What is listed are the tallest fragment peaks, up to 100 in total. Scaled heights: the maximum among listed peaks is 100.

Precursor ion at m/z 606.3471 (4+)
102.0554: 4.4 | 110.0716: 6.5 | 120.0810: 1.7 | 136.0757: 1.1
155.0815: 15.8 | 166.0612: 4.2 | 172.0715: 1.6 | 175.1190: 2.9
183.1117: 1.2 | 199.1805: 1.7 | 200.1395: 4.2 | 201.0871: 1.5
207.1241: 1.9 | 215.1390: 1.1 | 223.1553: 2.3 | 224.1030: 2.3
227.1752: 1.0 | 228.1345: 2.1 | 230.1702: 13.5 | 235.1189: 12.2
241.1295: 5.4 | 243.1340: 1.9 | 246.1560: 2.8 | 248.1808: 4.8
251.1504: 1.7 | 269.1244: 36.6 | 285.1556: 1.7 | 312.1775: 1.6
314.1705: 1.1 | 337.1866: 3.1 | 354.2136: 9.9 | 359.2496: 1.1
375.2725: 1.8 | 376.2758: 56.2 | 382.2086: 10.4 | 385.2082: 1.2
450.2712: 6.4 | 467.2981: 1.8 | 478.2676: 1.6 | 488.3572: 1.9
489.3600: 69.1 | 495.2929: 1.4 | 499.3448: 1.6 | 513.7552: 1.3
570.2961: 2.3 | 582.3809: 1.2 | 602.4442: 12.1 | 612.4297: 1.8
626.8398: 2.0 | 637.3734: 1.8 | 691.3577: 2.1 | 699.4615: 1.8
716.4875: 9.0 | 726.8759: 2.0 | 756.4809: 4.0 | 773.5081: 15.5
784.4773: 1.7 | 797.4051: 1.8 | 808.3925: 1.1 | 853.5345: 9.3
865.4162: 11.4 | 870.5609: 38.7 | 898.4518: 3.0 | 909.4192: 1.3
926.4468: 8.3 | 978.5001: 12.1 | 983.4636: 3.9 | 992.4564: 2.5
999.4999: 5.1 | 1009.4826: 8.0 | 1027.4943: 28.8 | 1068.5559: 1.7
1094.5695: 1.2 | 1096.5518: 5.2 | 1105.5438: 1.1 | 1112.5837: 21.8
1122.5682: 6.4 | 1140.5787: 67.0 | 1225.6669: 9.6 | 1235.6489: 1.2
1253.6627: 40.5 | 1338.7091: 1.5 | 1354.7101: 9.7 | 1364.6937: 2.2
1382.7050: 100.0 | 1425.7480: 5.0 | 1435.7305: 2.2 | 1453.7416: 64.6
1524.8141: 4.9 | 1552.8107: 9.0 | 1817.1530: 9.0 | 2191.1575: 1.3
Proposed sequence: [+229.1629]-RNHC[+57.0215]ETLIEAVPGNLLK[+229.1629]
P(correct): 99%
Alternative assignments: n/a
Mods: a TMT 6/10/11-plex tag on the N-terminus, carbamidomethylation on C4 and a TMT 6/10/11-plex tag on K17 | Molecular formula: C100[13C]8H182N28[15N]2O30S | Theoretical neutral mass: 2421.3568 Da | Neutral mass: 2421.359 Da | Stretches of unproven order: R1-H3
Peak identities: imm. E at 102.0554, imm. H at 110.0716, internal PG at 155.0815, internal GN at 172.0715, internal LI-28 at 199.1805, internal NL-28 at 200.1395, internal EA at 201.0871, internal TL at 215.1390, internal LI at 227.1752, internal NL at 228.1345, intact tag at 230.1702, internal IE at 243.1340, internal PGN at 269.1244, internal GNL at 285.1556, internal IEA at 314.1705, y1-17 at 359.2496, y1 at 376.2758, internal PGNL at 382.2086, y2 at 489.3600, internal PGNLL at 495.2929, y3 at 602.4442, b3 at 637.3734, y4-17 at 699.4615, y4 at 716.4875, y5-17 at 756.4809, y5 at 773.5081, b4 at 797.4051, y6-17 at 853.5345, y6 at 870.5609, a5 at 898.4518, b5-17 at 909.4192, b5 at 926.4468, a6 at 999.4999, b6-18 at 1009.4826, b6 at 1027.4943, a7 at 1112.5837, b7-18 at 1122.5682, b7 at 1140.5787, a8 at 1225.6669, b8-18 at 1235.6489, b8 at 1253.6627, a9 at 1354.7101, b9-18 at 1364.6937, b9 at 1382.7050, a10 at 1425.7480, b10-18 at 1435.7305, b10 at 1453.7416, a11 at 1524.8141, b11 at 1552.8107

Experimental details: Source species: Staphylococcus aureus. Sample details: tmt mix: ticagrelor doses and temperatures (2D thermal proteome profiling). The enzyme used for digestion was trypsin. Acquired on Q Exactive.